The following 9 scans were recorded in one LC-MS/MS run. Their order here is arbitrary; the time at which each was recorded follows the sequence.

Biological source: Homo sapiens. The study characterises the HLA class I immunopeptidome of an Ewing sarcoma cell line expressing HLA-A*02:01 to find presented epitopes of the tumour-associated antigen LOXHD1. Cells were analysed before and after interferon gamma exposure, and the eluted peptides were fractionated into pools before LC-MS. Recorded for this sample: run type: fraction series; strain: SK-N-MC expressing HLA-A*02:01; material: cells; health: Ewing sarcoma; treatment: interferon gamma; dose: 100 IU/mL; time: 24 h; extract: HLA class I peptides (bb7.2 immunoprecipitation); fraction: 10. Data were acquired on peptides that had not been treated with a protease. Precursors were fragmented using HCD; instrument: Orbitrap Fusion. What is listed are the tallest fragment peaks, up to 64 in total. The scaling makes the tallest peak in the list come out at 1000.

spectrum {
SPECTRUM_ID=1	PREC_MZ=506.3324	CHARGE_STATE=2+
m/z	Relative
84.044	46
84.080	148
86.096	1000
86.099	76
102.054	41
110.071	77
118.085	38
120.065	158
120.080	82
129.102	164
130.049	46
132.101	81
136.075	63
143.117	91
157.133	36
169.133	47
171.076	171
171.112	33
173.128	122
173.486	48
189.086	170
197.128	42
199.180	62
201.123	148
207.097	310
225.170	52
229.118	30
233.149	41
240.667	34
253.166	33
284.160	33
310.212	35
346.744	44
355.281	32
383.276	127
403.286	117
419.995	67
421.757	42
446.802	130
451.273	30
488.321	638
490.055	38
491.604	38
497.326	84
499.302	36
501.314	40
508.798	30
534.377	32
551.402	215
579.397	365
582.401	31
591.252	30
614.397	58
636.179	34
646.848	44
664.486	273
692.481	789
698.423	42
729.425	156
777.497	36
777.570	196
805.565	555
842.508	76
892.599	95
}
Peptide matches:
1. RLLPVLLST (prob. 0.99)
Fragment ions:
Imm-L/I: 86.10
y1-H2O: 102.05
y1: 120.07
internal PV-CO: 169.13
internal LS-CO: 173.13
y2-H2O: 189.09
internal PV: 197.13
internal LS: 201.12
y2: 207.10
b4++: 240.67
b2-NH3: 253.17
internal LPV: 310.21
b6++: 346.74
a3: 355.28
b3: 383.28
b7++: 403.29
b8++: 446.80
p-H2O++: 497.33
a5: 551.40
b5: 579.40
a6: 664.49
b6: 692.48
a7: 777.57
b7: 805.57
b8: 892.60
Recorded at 83.8 min

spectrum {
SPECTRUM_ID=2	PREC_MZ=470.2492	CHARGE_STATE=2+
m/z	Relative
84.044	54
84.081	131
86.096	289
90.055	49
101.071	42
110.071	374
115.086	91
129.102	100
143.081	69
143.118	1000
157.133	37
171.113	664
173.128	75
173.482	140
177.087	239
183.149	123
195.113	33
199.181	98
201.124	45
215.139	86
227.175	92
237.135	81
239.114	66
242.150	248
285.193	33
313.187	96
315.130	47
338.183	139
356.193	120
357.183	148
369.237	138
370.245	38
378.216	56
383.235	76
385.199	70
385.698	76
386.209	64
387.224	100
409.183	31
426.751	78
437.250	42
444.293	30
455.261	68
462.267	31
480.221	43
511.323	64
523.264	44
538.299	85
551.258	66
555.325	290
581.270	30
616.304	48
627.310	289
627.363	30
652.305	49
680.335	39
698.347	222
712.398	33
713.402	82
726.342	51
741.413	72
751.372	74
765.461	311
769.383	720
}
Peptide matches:
1. AVAAGDVHTV (prob. 0.99)
Fragment ions:
Imm-H: 110.07
internal AA-CO: 115.09
internal AA: 143.08
a2: 143.12
b2: 171.11
y2-H2O: 201.12
internal VH: 237.14
internal HT: 239.11
b3: 242.15
a4: 285.19
b4: 313.19
internal AAGD: 315.13
y3-H2O: 338.18
y3: 356.19
y8++: 385.20
internal GDVH: 409.18
y4-H2O: 437.25
y4: 455.26
y6: 627.31
y7-H2O: 680.34
y7: 698.35
y8-H2O: 751.37
y8: 769.38
Recorded at 30.6 min

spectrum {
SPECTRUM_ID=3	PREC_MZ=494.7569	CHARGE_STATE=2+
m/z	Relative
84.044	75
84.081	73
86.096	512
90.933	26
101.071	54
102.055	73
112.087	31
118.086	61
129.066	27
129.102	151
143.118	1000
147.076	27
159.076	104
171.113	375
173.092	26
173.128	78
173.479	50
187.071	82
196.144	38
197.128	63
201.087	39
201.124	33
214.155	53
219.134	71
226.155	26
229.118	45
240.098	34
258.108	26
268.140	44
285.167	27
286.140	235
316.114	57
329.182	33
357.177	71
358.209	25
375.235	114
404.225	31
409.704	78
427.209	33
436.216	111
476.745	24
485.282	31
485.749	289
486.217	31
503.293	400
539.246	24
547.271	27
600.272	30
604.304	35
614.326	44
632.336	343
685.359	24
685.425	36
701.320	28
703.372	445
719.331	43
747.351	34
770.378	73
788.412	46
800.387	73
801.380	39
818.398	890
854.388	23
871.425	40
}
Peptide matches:
1. GLDAEQRTV (prob. 0.99)
Fragment ions:
Imm-E-H2O: 84.04
Imm-L/I: 86.10
Imm-Q: 101.07
Imm-E: 102.06
Imm-R-NH3: 112.09
y1: 118.09
a2: 143.12
internal DA-CO: 159.08
b2: 171.11
internal AE-CO: 173.09
internal DA: 187.07
internal AE: 201.09
y2-H2O: 201.12
y2: 219.13
internal LD: 229.12
internal EQ-H2O: 240.10
internal EQ: 258.11
internal QR: 285.17
b3: 286.14
internal DAE: 316.11
a4: 329.18
b4: 357.18
y3-NH3: 358.21
y3: 375.24
y7++: 409.70
b8-H2O++: 427.21
b8++: 436.22
y4-H2O: 485.28
p-H2O++: 485.75
b5: 486.22
y4: 503.29
y5-H2O: 614.33
y5: 632.34
y6-H2O: 685.36
y6: 703.37
b7: 770.38
y7-H2O: 800.39
y7-NH3: 801.38
y7: 818.40
b8: 871.43
Recorded at 30.9 min

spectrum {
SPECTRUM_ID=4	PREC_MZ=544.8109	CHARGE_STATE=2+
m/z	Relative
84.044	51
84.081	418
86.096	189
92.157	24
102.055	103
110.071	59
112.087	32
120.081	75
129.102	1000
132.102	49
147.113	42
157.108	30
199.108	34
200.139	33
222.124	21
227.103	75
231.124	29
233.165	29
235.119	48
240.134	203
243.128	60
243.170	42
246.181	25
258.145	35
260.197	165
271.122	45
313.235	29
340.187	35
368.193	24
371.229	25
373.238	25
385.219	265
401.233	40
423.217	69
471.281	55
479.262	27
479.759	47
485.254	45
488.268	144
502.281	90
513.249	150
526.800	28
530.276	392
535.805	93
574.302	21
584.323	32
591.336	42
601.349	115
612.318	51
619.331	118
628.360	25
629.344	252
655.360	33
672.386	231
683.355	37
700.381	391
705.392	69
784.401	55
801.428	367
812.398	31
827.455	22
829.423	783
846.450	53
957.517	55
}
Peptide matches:
1. RMLEVAEKL (prob. 0.99)
Fragment ions:
Imm-E-H2O: 84.04
Imm-K-NH3: 84.08
Imm-L/I: 86.10
Imm-E: 102.06
Imm-R-NH3: 112.09
y1: 132.10
y2-NH3: 243.17
y2: 260.20
b2-NH3: 271.12
y3-H2O: 371.23
a3: 373.24
b3: 401.23
b8++: 479.26
a4: 502.28
b4-NH3: 513.25
b4: 530.28
p-H2O++: 535.81
a5: 601.35
b5-NH3: 612.32
b5: 629.34
a6: 672.39
b6-NH3: 683.36
b6: 700.38
a7: 801.43
b7-NH3: 812.40
b7: 829.42
b8: 957.52
Likely co-fragmented peptide: RLDPHPELL/2 at m/z 545.31, with b3 385.22, y4 471.28, b5 619.33, y6 705.39
Recorded at 50.9 min

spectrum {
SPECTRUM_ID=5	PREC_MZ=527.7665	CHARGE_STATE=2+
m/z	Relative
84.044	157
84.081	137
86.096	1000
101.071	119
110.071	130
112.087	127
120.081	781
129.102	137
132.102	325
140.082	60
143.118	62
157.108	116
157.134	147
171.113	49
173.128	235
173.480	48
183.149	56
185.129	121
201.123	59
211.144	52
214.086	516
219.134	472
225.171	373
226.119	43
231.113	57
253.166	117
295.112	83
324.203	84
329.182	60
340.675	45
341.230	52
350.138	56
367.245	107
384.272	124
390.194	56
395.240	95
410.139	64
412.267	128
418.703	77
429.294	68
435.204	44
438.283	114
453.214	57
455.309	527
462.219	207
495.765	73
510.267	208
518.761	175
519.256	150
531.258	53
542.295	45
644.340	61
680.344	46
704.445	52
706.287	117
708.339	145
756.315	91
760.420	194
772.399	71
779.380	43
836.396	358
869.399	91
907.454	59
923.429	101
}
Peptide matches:
1. FM[+15.9949]DKGLQSI (prob. 0.99)
Fragment ions:
Imm-Q-NH3: 84.04
Imm-K-NH3: 84.08
Imm-L/I: 86.10
Imm-Q: 101.07
Imm-F: 120.08
y1: 132.10
internal GL-CO: 143.12
internal GL: 171.11
y2-H2O: 201.12
y2: 219.13
b2-CH4SO: 231.11
b2: 295.11
y3-H2O: 329.18
b3: 410.14
b7++: 418.70
b8-H2O++: 453.21
b8++: 462.22
p-CH4SO++: 495.77
p-H2O++: 518.76
p-NH3++: 519.26
b5-CH4SO: 531.26
b6-CH4SO: 644.34
a6: 680.34
b6: 708.34
y7: 760.42
b7-CH4SO: 772.40
b7: 836.40
y8: 907.45
b8: 923.43
Recorded at 48.7 min

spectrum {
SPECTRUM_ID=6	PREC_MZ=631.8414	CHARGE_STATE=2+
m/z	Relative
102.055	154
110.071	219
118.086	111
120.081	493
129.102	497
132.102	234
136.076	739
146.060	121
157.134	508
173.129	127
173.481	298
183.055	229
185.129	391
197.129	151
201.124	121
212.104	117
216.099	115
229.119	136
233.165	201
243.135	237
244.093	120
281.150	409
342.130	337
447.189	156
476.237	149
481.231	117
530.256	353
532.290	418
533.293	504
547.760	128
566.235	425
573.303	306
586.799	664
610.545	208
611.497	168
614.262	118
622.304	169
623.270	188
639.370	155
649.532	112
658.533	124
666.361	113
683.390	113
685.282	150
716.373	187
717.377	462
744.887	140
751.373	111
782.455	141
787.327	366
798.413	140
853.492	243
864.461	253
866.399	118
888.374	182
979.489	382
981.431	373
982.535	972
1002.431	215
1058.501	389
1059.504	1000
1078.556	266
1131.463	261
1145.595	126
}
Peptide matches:
1. ALVDQRVAEYV (prob. 0.99)
Fragment ions:
Imm-E: 102.06
y1: 118.09
Imm-Y: 136.08
a2: 157.13
b2: 185.13
y2: 281.15
y4: 481.23
b10++: 573.30
b6-NH3: 666.36
b6: 683.39
b7: 782.46
b8: 853.49
y7: 864.46
y8: 979.49
b9: 982.54
y9: 1078.56
b10: 1145.60
Recorded at 65.9 min

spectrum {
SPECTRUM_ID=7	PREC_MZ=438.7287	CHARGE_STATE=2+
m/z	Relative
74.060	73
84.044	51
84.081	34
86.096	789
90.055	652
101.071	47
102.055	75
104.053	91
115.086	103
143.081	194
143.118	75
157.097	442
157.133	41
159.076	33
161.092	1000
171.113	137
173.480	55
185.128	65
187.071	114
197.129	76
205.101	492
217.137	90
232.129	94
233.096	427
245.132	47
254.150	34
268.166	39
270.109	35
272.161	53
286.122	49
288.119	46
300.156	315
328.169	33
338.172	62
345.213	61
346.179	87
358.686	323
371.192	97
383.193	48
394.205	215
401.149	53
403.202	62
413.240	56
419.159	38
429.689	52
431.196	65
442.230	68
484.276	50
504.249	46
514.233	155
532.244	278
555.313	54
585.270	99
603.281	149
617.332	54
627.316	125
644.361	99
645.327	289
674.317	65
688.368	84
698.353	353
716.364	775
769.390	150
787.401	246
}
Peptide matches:
1. TMIGEIAAA (prob. 0.99)
Fragment ions:
a1: 74.06
Imm-E-H2O: 84.04
Imm-L/I: 86.10
y1: 90.06
Imm-E: 102.06
Imm-M: 104.05
y2-H2O: 143.08
internal IG-CO: 143.12
internal IA-CO: 157.13
internal GE-CO: 159.08
y2: 161.09
internal IG: 171.11
internal IA: 185.13
internal GE: 187.07
a2: 205.10
internal MI-CO: 217.14
y3: 232.13
b2: 233.10
internal MI: 245.13
internal IGE: 300.16
b3-H2O: 328.17
y4: 345.21
b3: 346.18
internal GEIA: 371.19
b4: 403.20
internal IGEI: 413.24
internal MIGE: 431.20
a5: 504.25
b5-H2O: 514.23
b5: 532.24
a6: 617.33
b6-H2O: 627.32
y7: 644.36
b6: 645.33
a7: 688.37
b7-H2O: 698.35
b7: 716.36
b8-H2O: 769.39
b8: 787.40
Recorded at 70.2 min

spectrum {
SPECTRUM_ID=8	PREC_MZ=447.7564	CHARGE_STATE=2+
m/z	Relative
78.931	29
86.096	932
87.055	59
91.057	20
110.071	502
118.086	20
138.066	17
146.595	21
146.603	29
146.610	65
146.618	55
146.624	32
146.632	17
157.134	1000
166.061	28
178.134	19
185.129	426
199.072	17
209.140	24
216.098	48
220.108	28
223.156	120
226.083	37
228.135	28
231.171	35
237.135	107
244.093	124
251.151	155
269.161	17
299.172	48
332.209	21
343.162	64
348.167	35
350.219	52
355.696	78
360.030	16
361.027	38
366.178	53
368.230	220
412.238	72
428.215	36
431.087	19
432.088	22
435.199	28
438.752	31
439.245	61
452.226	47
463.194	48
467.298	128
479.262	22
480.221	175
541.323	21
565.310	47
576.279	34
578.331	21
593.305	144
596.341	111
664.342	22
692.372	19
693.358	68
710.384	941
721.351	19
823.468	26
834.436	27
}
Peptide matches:
1. ALNEVHLV (prob. 0.99)
Fragment ions:
Imm-L/I: 86.10
Imm-N: 87.06
Imm-H: 110.07
y1: 118.09
a2: 157.13
b2: 185.13
internal VH-CO: 209.14
internal NE-CO: 216.10
internal HL-CO: 223.16
internal NE-H2O: 226.08
internal LN: 228.14
y2: 231.17
internal VH: 237.14
internal NE: 244.09
internal HL: 251.15
b3: 299.17
internal NEV: 343.16
internal EVH-H2O: 348.17
y3-H2O: 350.22
y6++: 355.70
internal EVH: 366.18
y3: 368.23
y7++: 412.24
b4: 428.22
p-H2O++: 438.75
p-NH3++: 439.25
y4: 467.30
internal EVHL: 479.26
internal NEVH: 480.22
y5-H2O: 578.33
y5: 596.34
b6: 664.34
y6-H2O: 692.37
y6-NH3: 693.36
y6: 710.38
y7: 823.47
Recorded at 54.2 min

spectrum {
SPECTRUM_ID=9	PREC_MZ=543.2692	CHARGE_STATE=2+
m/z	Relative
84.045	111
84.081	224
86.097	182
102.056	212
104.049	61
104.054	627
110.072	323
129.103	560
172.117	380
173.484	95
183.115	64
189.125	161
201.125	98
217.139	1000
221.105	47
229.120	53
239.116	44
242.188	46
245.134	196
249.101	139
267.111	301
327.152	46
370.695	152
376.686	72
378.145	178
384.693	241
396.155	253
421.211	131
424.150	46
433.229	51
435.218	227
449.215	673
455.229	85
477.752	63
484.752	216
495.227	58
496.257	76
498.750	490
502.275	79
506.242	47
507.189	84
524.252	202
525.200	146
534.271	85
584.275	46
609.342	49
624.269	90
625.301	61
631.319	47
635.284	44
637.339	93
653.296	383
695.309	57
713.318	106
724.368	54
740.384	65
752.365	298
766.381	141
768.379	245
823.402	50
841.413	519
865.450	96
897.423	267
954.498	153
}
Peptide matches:
1. MLKEEHEVA (prob. 0.99)
Fragment ions:
Imm-E-H2O: 84.05
Imm-K-NH3: 84.08
Imm-L/I: 86.10
Imm-E: 102.06
Imm-M: 104.05
Imm-H: 110.07
y2: 189.13
internal EV-CO: 201.13
a2: 217.14
internal EV: 229.12
internal EH-CO: 239.12
internal LK: 242.19
b2: 245.13
internal EH-H2O: 249.10
internal EH: 267.11
internal EEH-H2O: 378.15
b6++: 384.69
internal EEH: 396.16
y7++: 421.21
b7++: 449.22
y4: 455.23
y8++: 477.75
internal EHEV: 495.23
b8++: 498.75
b4: 502.28
internal KEEH: 524.25
internal EEHE: 525.20
p-H2O++: 534.27
y5: 584.28
b5: 631.32
y6-H2O: 695.31
y6: 713.32
a6: 740.38
b6: 768.38
y7-H2O: 823.40
y7: 841.41
b7: 897.42
y8: 954.50
Recorded at 24.9 min